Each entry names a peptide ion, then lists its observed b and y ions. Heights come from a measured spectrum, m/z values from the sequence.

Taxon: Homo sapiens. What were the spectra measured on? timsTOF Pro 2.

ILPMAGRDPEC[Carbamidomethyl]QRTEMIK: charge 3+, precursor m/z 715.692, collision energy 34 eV
227.1754 -> I=513 b2
646.3103 -> I=394 y10++
845.9036 -> I=530 y14++
854.4553 -> I=521 b8
951.5081 -> I=225 b9
959.9503 -> I=1000 y16++
999.9816 -> I=411 b17++
1016.4922 -> I=318 y17++

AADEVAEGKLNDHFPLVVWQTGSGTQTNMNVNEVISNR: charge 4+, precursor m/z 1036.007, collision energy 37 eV
289.1619 -> I=381 y2
376.1939 -> I=815 y3
387.1510 -> I=506 b4
416.2196 -> I=428 y7++
465.7538 -> I=542 y8++
486.2195 -> I=411 b5
489.2780 -> I=1000 y4
522.7753 -> I=565 y9++
557.2566 -> I=244 b6
588.3464 -> I=333 y5
645.3170 -> I=387 y11++
675.8179 -> I=470 b13++
686.2991 -> I=381 b7
695.8408 -> I=786 y12++
717.3890 -> I=447 y6
749.3521 -> I=393 b14++
759.8701 -> I=649 y13++
810.3939 -> I=488 y14++
831.4319 -> I=518 y7
838.9047 -> I=815 y15++
871.4156 -> I=262 b9
903.9547 -> I=393 b17++
910.9314 -> I=303 y17++
930.5003 -> I=298 y8
953.4889 -> I=428 b18++
961.4553 -> I=518 y18++
984.4996 -> I=435 b10
1025.4845 -> I=583 y19++
1044.5432 -> I=560 y9
1046.5286 -> I=482 b19++
1098.5426 -> I=452 b11
1110.5579 -> I=280 b20++
1118.5242 -> I=470 y20++
1161.0817 -> I=512 b21++
1175.5837 -> I=327 y10
1189.5924 -> I=494 b22++
1213.5696 -> I=899 b12
1233.1084 -> I=298 b23++
1261.6191 -> I=452 b24++
1289.6267 -> I=292 y11
1312.1429 -> I=702 b25++
1322.6610 -> I=482 y24++
1376.1722 -> I=214 b26++
1390.6743 -> I=440 y12
1483.7175 -> I=179 b28++
1518.7329 -> I=393 y13
1549.2378 -> I=494 b29++

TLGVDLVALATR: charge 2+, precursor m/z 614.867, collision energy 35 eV
215.1390 -> I=173 b2
272.1605 -> I=323 b3
371.2289 -> I=331 b4
460.2878 -> I=222 y4
486.2558 -> I=338 b5
531.3250 -> I=357 y5
599.3399 -> I=252 b6
630.3933 -> I=421 y6
698.4083 -> I=233 b7
743.4774 -> I=162 y7
858.5043 -> I=669 y8
957.5728 -> I=120 y9
1014.5942 -> I=1000 y10
1127.6783 -> I=83 y11

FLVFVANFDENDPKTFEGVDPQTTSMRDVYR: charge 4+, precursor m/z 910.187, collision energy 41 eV
261.1598 -> I=653 b2
360.2282 -> I=604 b3
437.2507 -> I=496 y3
507.2966 -> I=1000 b4
606.3650 -> I=661 b5
677.3326 -> I=727 y11++
677.4021 -> I=273 b6
784.3803 -> I=669 y13++
791.4450 -> I=719 b7
812.8911 -> I=595 y14++
877.4124 -> I=537 y15++
1001.4704 -> I=686 y17++
1114.0442 -> I=661 y19++
1128.5466 -> I=802 y9
1182.5830 -> I=777 b10
1293.1005 -> I=446 y22++
1296.6259 -> I=207 b11
1350.6139 -> I=339 y23++
1411.6528 -> I=165 b12
1508.7056 -> I=604 b13

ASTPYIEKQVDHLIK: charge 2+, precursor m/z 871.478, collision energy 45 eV
373.2809 -> I=816 y3
510.3398 -> I=1000 y4
625.3668 -> I=623 y5
724.4352 -> I=877 y6
852.4938 -> I=245 y7
980.5887 -> I=561 y8
1222.7155 -> I=398 y10

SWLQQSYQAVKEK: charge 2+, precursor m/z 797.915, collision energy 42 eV
274.1186 -> I=1000 b2
276.1554 -> I=894 y2
387.2027 -> I=885 b3
404.2504 -> I=567 y3
515.2612 -> I=423 b4
643.3198 -> I=702 b5
702.4145 -> I=750 y6
865.4778 -> I=596 y7
893.4152 -> I=433 b7
952.5098 -> I=692 y8
1080.5684 -> I=798 y9
1092.5109 -> I=173 b9
1191.5793 -> I=490 b10
1208.6270 -> I=721 y10
1321.7111 -> I=760 y11

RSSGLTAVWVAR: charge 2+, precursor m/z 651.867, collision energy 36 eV
531.3038 -> I=591 y4
673.3628 -> I=818 b7
772.4312 -> I=864 b8
802.4570 -> I=273 y7
958.5105 -> I=352 b9
1057.5789 -> I=648 b10
1059.5946 -> I=1000 y10
1128.6160 -> I=602 b11
1146.6266 -> I=750 y11

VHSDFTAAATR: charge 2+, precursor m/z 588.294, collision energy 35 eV
237.1346 -> I=669 b2
324.1666 -> I=559 b3
347.2037 -> I=904 y3
590.3256 -> I=713 y6
737.3940 -> I=537 y7
829.3839 -> I=404 b8
852.4210 -> I=485 y8
900.4210 -> I=279 b9
939.4531 -> I=1000 y9
1076.5120 -> I=66 y10